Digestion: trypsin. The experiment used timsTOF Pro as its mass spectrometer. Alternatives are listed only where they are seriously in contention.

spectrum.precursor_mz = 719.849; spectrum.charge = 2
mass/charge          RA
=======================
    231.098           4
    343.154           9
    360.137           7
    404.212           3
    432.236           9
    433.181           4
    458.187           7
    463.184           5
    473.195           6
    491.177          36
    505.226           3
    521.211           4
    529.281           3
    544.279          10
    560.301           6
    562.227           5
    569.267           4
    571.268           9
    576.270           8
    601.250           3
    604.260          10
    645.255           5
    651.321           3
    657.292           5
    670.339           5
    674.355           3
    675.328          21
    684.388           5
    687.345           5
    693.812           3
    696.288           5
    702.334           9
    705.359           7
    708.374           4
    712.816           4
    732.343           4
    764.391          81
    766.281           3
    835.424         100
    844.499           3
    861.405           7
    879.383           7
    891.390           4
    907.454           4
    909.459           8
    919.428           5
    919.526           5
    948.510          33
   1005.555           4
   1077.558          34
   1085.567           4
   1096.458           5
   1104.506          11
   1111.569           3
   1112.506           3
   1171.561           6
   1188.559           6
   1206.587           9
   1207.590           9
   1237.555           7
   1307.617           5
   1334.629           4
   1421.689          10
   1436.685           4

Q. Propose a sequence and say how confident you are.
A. MTEEIAGFQTSPK (probable)

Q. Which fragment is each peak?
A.
mz,ion
835.424,y8
764.391,y7
491.177,b4
1077.558,y10
948.510,y9
604.260,b5
1207.590,y11 M+1
1206.587,y11
432.236,y4
360.137,int TEE
879.383,b8
560.301,y5
463.184,a4
657.292,b6-H2O
231.098,int TE

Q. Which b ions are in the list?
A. b4, b5 and b8.

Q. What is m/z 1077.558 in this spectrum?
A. The annotation at m/z 1077.558 is y10, which stands for the last 10 residues (EIAGFQTSPK), charge 1+.